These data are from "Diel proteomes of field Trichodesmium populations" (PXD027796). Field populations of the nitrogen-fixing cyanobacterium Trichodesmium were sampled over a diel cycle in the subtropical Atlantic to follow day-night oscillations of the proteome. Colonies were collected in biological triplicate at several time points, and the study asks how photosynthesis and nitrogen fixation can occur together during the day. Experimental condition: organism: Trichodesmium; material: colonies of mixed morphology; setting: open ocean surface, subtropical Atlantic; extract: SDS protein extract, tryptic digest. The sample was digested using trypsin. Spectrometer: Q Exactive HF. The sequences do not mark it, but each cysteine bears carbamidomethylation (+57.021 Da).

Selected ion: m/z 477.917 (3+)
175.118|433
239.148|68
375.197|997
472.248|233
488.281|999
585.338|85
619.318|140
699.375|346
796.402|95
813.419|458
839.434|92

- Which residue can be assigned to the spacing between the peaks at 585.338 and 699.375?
  They sit 114.037 apart, and that matches asparagine (N) (residue mass 114.043).

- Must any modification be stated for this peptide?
  No, none to report.

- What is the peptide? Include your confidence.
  {"VRSELNNMLAER": "almost certain, 99%"}

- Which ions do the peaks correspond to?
  175.118 = y(1), 239.148 = b(2)-17, 375.197 = y(3), 472.248 = b(4), 488.281 = y(4), 585.338 = b(5), 619.318 = y(5), 699.375 = b(6), 813.419 = b(7)

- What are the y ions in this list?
  y1, y3, y4 and y5.

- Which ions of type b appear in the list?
  b4, b5, b6 and b7.

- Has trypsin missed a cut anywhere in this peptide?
  The enzyme failed to cut after R2, giving a count of 1.